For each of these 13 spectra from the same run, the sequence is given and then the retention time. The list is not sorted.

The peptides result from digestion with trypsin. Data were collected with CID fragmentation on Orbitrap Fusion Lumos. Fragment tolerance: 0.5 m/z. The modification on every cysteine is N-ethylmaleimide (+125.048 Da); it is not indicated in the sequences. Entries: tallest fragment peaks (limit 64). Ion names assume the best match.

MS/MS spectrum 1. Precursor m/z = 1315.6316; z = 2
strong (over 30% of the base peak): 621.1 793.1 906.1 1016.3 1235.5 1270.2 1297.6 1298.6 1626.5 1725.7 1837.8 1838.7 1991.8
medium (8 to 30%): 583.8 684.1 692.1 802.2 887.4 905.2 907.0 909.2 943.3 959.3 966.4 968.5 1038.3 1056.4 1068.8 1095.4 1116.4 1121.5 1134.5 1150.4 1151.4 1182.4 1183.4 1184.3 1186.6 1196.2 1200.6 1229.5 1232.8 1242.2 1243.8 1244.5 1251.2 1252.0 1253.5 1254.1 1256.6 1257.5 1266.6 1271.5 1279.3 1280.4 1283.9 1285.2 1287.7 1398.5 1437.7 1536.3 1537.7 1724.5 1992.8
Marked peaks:
621.1 → y5
692.1 → y6
793.1 → y7
887.4 → b9-H2O
905.2 → b9
906.1 → y8
907.0 → y8 isotope
1016.3 → y9-H2O
1056.4 → y18++
1121.5 → y10
1235.5 → y11
1242.2 → y22++
1398.5 → y12
1626.5 → y13
1724.5 → b15
1725.7 → y14
1837.8 → b16
1838.7 → y15
1991.8 → b18-H2O
Plausible peptides: {"FVQGSTTALVCYNSQITAPYADR": "very high"}
tR = 94.3 min

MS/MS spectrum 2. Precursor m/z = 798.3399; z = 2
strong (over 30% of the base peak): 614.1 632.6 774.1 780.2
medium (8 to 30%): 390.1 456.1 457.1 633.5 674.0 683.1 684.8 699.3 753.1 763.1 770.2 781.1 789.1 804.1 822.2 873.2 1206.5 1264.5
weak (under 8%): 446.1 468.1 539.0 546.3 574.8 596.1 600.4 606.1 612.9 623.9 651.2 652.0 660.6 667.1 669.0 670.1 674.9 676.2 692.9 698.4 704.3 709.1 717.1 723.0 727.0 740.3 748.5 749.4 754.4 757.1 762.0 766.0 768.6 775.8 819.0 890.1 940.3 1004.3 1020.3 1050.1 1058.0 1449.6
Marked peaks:
390.1 → y3
546.3 → y5
632.6 → y10++
683.1 → y11++
723.0 → b6
757.1 → y6-NH3
774.1 → y6
789.1 → p-H2O++
804.1 → b7-H2O
822.2 → b7
873.2 → y7
1020.3 → y8
1050.1 → b8
1206.5 → b10
1264.5 → y10
1449.6 → b12
Plausible peptides: {"DDTPM[+15.9949]FVCGVNEK": "very high"}
tR = 61.3 min

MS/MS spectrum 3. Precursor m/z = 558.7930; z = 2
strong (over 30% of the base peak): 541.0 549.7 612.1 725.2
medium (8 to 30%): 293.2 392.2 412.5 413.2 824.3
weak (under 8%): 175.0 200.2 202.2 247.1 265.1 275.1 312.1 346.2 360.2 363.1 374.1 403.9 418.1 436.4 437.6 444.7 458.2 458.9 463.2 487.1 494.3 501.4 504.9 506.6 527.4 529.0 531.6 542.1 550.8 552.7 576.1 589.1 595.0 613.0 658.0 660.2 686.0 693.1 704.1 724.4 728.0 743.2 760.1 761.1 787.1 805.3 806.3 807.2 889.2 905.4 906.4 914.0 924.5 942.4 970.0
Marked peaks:
175.0 → y1
265.1 → a2
275.1 → b2-H2O
293.2 → b2
312.1 → y2
363.1 → y6++
374.1 → b3-H2O
392.2 → b3
412.5 → y7++
413.2 → y3
487.1 → b4-H2O
494.3 → y8++
541.0 → y4
542.1 → y4 isotope
549.7 → p-H2O++
576.1 → b5
612.1 → y5
613.0 → y5 isotope
725.2 → y6
805.3 → b7
824.3 → y7
942.4 → b8
Plausible peptides: {"EYVLAQTHR": "very high"}
tR = 9.9 min

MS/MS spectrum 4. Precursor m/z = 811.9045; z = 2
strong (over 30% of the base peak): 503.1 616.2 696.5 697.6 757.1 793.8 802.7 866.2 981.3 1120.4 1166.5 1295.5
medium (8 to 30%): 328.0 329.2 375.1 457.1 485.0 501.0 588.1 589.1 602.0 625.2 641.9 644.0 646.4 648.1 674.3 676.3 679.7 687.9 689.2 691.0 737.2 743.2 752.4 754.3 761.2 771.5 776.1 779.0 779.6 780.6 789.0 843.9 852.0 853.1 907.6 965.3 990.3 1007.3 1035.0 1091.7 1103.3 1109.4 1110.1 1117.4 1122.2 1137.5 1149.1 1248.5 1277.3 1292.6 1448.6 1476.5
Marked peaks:
328.0 → b3
375.1 → y3
457.1 → b4
503.1 → y4
616.2 → y5
625.2 → b6-NH3
697.6 → y12++
757.1 → b7
802.7 → p-H2O++
866.2 → y7
981.3 → y8
990.3 → b9-NH3
1007.3 → b9
1103.3 → b10-NH3
1109.4 → y9
1120.4 → b10
1166.5 → y10
1248.5 → b11
1295.5 → y11
1448.6 → b13
Plausible peptides: {"IDVEGQDSYIQTVR": "very high"}
tR = 50.1 min

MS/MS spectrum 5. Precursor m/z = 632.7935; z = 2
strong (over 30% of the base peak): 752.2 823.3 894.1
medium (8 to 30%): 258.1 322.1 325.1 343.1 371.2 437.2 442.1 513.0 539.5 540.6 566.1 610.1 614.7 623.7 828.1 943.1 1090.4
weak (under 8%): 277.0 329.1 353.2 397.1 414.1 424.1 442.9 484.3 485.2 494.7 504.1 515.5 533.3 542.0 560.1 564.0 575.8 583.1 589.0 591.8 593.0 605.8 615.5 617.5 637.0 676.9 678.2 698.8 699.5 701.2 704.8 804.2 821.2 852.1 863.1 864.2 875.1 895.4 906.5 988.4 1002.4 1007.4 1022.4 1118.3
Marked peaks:
258.1 → b3
322.1 → y2
343.1 → a4
353.2 → b4-H2O
371.2 → b4
414.1 → a5
424.1 → b5-H2O
437.2 → y3
442.1 → b5
442.9 → b5 isotope
513.0 → b6
566.1 → y4
610.1 → b7-H2O
623.7 → p-H2O++
752.2 → y6
823.3 → y7
828.1 → b9
894.1 → y8
943.1 → b10
1007.4 → y9
1090.4 → b11
Plausible peptides: {"ADAIAADAEDFR": "very high"}
tR = 37.7 min

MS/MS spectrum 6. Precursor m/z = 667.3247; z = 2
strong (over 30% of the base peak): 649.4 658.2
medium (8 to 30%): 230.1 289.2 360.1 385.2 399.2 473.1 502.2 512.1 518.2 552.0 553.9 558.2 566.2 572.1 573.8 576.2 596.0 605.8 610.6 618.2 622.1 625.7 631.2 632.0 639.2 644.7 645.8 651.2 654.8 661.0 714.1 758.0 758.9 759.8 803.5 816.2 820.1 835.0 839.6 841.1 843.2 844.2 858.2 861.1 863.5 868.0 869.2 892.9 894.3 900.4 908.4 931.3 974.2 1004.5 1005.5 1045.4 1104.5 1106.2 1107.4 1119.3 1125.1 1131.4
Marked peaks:
289.2 → y2
360.1 → y3
385.2 → b4-H2O
473.1 → y4
572.1 → y5
631.2 → b5
658.2 → p-H2O++
843.2 → b7-H2O
931.3 → y7
974.2 → b8
1045.4 → b9
1131.4 → y9
Plausible peptides: {"AMTVCMVIANR": "very high"}
tR = 73.9 min

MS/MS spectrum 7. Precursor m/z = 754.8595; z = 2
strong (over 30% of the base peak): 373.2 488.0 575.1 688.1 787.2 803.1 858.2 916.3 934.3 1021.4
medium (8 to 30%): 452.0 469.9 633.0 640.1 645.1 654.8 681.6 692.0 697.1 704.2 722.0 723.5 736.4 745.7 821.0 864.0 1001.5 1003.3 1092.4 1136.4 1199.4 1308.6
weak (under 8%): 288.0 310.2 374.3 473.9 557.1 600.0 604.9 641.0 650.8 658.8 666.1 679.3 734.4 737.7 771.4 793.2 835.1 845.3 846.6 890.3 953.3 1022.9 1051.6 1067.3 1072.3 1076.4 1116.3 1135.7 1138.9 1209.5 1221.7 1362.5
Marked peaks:
288.0 → b3
373.2 → y3
374.3 → y3 isotope
469.9 → b5-H2O
488.0 → y4 or b5
557.1 → y5-H2O
575.1 → y5
633.0 → b6-H2O
654.8 → y12++
688.1 → y6
704.2 → b7-H2O
722.0 → b7
745.7 → p-H2O++
787.2 → y7
793.2 → a8
803.1 → b8-H2O
821.0 → b8
858.2 → y8
916.3 → b9-H2O
934.3 → b9
1003.3 → b10-H2O or y9-H2O
1021.4 → y9
1092.4 → y10
1136.4 → b11
1308.6 → y12
Plausible peptides: {"EASEAYAVLSDPEK": "very high"}
tR = 42.6 min

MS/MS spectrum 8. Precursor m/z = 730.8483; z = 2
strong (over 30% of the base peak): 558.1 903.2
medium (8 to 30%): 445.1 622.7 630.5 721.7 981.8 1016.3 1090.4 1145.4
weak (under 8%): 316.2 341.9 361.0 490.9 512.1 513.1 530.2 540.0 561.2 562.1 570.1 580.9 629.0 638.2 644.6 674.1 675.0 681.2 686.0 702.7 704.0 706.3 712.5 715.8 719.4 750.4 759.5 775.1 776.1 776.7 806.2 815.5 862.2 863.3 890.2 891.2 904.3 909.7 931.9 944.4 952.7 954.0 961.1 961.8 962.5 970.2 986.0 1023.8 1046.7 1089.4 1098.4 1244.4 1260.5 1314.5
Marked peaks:
445.1 → b4
530.2 → a5
540.0 → b5-H2O
558.1 → b5
622.7 → y10++
721.7 → p-H2O++
806.2 → y6
903.2 → y7
904.3 → y7 isotope
970.2 → b8
1016.3 → y8
1098.4 → b9
1145.4 → y9
1244.4 → y10
1314.5 → b11
Plausible peptides: {"TDVELPWEQTDK": "very high"}
tR = 63.5 min

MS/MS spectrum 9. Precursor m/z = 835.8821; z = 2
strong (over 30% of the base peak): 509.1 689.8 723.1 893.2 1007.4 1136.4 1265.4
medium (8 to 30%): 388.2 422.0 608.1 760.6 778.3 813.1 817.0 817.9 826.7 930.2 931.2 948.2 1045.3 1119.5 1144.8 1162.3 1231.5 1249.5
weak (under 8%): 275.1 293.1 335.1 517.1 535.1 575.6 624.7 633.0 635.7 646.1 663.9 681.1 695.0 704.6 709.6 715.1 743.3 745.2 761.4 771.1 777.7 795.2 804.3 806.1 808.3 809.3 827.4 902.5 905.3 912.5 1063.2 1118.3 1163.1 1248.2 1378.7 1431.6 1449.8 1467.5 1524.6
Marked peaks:
275.1 → b2-H2O
293.1 → b2
335.1 → y3
388.2 → b3-H2O
422.0 → y4
509.1 → y5
517.1 → b4-H2O
535.1 → b4
608.1 → y6
633.0 → y12++
646.1 → b5-H2O
689.8 → y13++
723.1 → y7
778.3 → b6
817.0 → b7-H2O
826.7 → p-H2O++
893.2 → y9
930.2 → b8-H2O
948.2 → b8
1007.4 → y10
1045.3 → b9-H2O
1063.2 → b9
1118.3 → y11-H2O
1119.5 → y11-NH3
1136.4 → y11
1162.3 → b10
1163.1 → b10 isotope
1231.5 → b11-H2O
1249.5 → b11
1265.4 → y12
1378.7 → y13
1467.5 → b13
Plausible peptides: {"EYLEENGIDVSSMGK": "very high"}
tR = 57.2 min

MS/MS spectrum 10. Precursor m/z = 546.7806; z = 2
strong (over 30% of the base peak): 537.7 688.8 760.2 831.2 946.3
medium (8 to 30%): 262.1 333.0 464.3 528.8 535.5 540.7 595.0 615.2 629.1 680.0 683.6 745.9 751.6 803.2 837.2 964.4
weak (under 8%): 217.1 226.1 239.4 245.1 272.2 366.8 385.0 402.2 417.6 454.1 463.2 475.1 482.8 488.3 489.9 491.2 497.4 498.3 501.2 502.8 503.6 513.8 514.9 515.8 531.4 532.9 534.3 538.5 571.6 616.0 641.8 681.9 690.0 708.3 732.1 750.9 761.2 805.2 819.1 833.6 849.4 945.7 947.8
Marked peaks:
245.1 → y2-NH3
262.1 → y2
333.0 → y3
385.0 → b3
537.7 → p-H2O++
595.0 → y5
629.1 → b5
708.3 → y6
760.2 → b6
761.2 → b6 isotope
831.2 → b7
837.2 → y7
946.3 → b8
Plausible peptides: {"VREIMMADK": "very high"}
tR = 10.6 min

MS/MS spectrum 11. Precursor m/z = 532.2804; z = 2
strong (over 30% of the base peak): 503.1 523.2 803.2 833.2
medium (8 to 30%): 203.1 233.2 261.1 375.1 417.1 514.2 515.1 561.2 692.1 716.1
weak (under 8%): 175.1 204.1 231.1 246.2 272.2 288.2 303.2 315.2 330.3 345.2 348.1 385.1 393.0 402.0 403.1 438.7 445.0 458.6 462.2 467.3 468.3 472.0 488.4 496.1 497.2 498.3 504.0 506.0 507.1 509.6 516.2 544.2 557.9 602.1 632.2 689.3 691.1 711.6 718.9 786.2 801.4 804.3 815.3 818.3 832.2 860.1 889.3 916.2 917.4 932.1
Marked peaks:
175.1 → y1
233.2 → a2
246.2 → y2
261.1 → b2
348.1 → b3
375.1 → y3
445.0 → b4-NH3
462.2 → b4
503.1 → y4
504.0 → y4 isotope
523.2 → p-H2O++
544.2 → b5-NH3
561.2 → b5
602.1 → y5
689.3 → b6
716.1 → y6
786.2 → y7-NH3
801.4 → b7-NH3
803.2 → y7
804.3 → y7 isotope
818.3 → b7
889.3 → b8
Plausible peptides: {"FLSNVQEAR": "very high"}
tR = 17.0 min

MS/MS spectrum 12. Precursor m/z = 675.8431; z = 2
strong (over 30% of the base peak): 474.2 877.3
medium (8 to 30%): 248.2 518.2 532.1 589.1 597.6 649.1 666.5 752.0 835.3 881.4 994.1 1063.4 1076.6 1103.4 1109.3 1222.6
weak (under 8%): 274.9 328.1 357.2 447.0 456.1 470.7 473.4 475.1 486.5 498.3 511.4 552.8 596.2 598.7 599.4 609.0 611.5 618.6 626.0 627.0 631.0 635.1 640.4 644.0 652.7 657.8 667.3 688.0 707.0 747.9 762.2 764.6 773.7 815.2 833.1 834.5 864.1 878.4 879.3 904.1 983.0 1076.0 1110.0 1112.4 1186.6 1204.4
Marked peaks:
248.2 → y2
357.2 → b3
456.1 → y4-H2O
474.2 → y4
475.1 → y4 isotope
589.1 → y5
599.4 → b5
666.5 → p-H2O++
752.0 → y6
762.2 → b6
864.1 → y7-NH3
877.3 → b7
878.4 → b7 isotope
881.4 → y7
994.1 → y8
1103.4 → b9
1109.3 → y9
1186.6 → b10-H2O
1222.6 → y10
Plausible peptides: {"KIDLEYDPETK": "very high"}
tR = 27.6 min

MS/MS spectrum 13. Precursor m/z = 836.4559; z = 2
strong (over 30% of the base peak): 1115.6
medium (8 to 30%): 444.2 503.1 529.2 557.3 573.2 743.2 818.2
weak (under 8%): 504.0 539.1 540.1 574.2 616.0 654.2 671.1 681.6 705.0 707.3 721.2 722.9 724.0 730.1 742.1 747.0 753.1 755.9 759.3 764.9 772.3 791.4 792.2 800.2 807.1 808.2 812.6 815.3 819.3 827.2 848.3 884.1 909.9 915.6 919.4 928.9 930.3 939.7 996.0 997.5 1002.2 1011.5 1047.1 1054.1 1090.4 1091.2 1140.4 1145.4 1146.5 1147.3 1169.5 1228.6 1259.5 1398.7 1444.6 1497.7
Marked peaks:
444.2 → b4
503.1 → y4
504.0 → y4 isotope
529.2 → a5
539.1 → b5-H2O
540.1 → b5-NH3
557.3 → b5
654.2 → b6
848.3 → y7
919.4 → y8
1115.6 → y10
1169.5 → b11
1228.6 → y11
1398.7 → b13
1444.6 → y13
1497.7 → b14
Plausible peptides: {"NITDIPVATMITQVR": "very high"}
tR = 106.2 min